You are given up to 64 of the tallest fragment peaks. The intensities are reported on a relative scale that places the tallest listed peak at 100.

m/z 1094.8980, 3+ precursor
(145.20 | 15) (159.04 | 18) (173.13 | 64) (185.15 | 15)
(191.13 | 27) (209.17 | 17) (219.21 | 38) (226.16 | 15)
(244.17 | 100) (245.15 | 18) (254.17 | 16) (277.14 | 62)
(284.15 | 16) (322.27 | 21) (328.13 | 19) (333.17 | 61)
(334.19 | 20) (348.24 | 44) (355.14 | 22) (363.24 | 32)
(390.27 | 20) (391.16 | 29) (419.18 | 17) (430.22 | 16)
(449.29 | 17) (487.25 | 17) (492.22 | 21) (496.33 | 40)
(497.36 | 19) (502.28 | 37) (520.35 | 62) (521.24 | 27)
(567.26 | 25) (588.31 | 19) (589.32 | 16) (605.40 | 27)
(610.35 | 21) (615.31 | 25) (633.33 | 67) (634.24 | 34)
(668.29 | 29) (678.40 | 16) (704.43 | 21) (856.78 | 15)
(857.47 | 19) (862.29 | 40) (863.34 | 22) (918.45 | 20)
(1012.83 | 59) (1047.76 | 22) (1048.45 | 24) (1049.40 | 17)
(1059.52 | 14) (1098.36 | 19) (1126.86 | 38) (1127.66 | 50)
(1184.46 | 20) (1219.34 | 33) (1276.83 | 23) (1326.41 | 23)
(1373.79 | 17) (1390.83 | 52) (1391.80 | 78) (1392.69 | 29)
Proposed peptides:
1. TAAFEIVDALGTAPDVHALPVGNAGNITAYWK	90%
PTMs: none
Error: +0.0 ppm
Share of listed intensity explained: 48%
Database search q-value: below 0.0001
Protein match: Threonine synthase (thrC, A0R220)
Protein positions: 175-206
Labelled peaks: 244.17 = b3 | 633.33 = b6 | 173.13 = b2 | 520.35 = b5 | 333.17 = y2 | 1390.83 = y13 | 496.33 = y3 | 1126.86 = y22++ | 502.28 = b5-H2O | 634.24 = b6 13C | 363.24 = a4 | 391.16 = b4 | 668.29 = y5 | 605.40 = a6 | 521.24 = b5 13C | 615.31 = b6-H2O | 567.26 = y4 | 1047.76 = y20++ | 704.43 = a7 | 918.45 = b9 | 1098.36 = y21++ | 159.04 = imm. W | 284.15 = y4++ | 145.20 = a2 | 226.16 = b3-H2O | 856.78 = y16++

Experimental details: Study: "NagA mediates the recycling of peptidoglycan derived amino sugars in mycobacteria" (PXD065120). Organism of origin: Mycolicibacterium smegmatis. The proteins underwent trypsin digestion. The instrument was Orbitrap Fusion. Expect fragment mass errors of up to 0.5 m/z.